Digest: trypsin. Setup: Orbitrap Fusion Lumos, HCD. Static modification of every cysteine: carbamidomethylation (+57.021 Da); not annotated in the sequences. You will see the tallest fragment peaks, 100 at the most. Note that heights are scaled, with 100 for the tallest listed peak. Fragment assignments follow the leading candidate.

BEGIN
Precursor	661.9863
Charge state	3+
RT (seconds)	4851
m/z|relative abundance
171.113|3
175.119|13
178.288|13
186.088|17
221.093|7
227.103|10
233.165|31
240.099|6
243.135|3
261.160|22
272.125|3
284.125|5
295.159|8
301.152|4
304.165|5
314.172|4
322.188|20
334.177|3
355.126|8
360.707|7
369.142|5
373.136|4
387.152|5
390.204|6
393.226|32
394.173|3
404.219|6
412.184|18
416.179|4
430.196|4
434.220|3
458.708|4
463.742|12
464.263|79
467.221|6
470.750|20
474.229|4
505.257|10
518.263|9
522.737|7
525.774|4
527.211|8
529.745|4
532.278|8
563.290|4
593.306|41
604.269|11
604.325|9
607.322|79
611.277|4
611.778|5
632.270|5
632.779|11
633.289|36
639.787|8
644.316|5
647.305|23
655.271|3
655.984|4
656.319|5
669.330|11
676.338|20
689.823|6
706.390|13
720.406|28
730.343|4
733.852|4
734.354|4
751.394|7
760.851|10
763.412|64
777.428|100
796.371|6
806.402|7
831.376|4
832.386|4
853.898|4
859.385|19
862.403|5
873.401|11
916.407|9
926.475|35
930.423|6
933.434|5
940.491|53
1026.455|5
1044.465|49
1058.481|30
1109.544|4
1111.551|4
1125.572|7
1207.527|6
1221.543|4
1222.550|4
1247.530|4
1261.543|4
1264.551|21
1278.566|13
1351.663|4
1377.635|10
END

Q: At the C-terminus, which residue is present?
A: Arginine (R)

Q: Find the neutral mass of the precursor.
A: First m/z − 1.00728, then × 3: 1982.937 Da.

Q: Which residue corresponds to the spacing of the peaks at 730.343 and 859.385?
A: It works out to 129.042, which fits glutamate (E) (residue mass 129.043).

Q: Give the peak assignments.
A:
GL internal 171.113
y1 175.119
GQ internal 186.088
YG internal 221.093
PE internal 227.103
a2 233.165
IE internal 243.135
b2 261.160
PEG internal 284.125
y5-H2O(2+) 295.159
y5(2+) 304.165
GLE[Methyl] internal 314.172
y2 322.188
YGL internal 334.177
EQD-H2O internal 355.126
y6(2+) 360.707
EQD internal 373.136
b3 390.204
y3 393.226
PEGQ internal 412.184
y4 464.263
y8(2+) 470.750
b4 518.263
y9-H2O(2+) 525.774
y10(2+) 563.290
y5 607.322
PEGQYG internal 632.270
b5 633.289
precursor-H2O(3+) 655.984
precursor-NH3(3+) 656.319
y12(2+) 676.338
y6 720.406
b6 730.343
y13(2+) 733.852
y13(2+) M+1 734.354
y7 777.428
b7 859.385
y15(2+) 862.403
b8 916.407
y8 940.491
b9-H2O 1026.455
b9 1044.465
y10 1125.572
b10 1207.527
b11-NH3 1247.530
b11 1264.551
y12 1351.663
b12 1377.635

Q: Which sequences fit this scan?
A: FIEQDPEGQYGLE[Methyl]AAFR
Confidence in the match: fairly high, 90%

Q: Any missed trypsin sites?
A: None were missed.

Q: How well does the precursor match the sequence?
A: Expected m/z 661.9864; deviation -0.2 ppm.

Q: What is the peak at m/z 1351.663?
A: Ion y12 is the peak at m/z 1351.663: the last 12 residues (PEGQYGLEAAFR), charge 1+.